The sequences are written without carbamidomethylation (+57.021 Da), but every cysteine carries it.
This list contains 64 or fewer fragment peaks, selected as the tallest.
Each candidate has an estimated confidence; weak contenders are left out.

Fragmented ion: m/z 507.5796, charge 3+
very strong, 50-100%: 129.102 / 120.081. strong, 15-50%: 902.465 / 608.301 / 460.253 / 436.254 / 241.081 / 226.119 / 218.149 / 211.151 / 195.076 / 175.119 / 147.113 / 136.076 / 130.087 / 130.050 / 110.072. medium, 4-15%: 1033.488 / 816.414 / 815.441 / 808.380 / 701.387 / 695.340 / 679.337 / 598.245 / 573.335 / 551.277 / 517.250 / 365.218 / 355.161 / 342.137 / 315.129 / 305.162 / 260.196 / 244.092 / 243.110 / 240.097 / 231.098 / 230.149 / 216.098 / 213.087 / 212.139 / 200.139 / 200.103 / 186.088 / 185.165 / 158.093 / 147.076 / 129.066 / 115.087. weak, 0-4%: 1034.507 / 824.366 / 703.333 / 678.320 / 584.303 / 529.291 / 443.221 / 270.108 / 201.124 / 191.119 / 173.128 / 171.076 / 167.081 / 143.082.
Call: EETKPQEAGDAFAK
How sure: near certain, 99%
Lower-ranked matches: -
Precursor mass error: +1.0 ppm; Share of listed intensity explained: 51%; Cleavages seen: 9 of 13; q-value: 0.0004; Observed mass: 1519.717 Da; Order taken from the database: E1-K4, P5-Q6
Peaks accounted for:
- 120.081: immonium F
- 129.102: y(1)-H2O+
- 130.087: y(1)-NH3+
- 147.113: y(1)+
- 200.139: y(2)-H2O+
- 201.124: y(2)-NH3+
- 218.149: y(2)+
- 231.098: a(2)+
- 241.081: b(2)-H2O+
- 244.092: int. AGD
- 315.129: int. AGDA
- 355.161: int. PQE
- 365.218: y(3)+
- 436.254: y(4)+
- 517.250: y(10)++
- 551.277: y(5)+
- 598.245: int. PQEAGD
- 608.301: y(6)+
- 679.337: y(7)+
- 695.340: b(6)-H2O+
- 808.380: y(8)+
- 824.366: b(7)-H2O+
- 1033.488: y(10)+

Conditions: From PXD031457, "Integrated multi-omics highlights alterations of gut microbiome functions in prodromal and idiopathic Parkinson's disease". Recorded for this sample: organism: human gut metagenome; material: feces. Proteins were subjected to digestion with trypsin. Acquired on Q Exactive HF.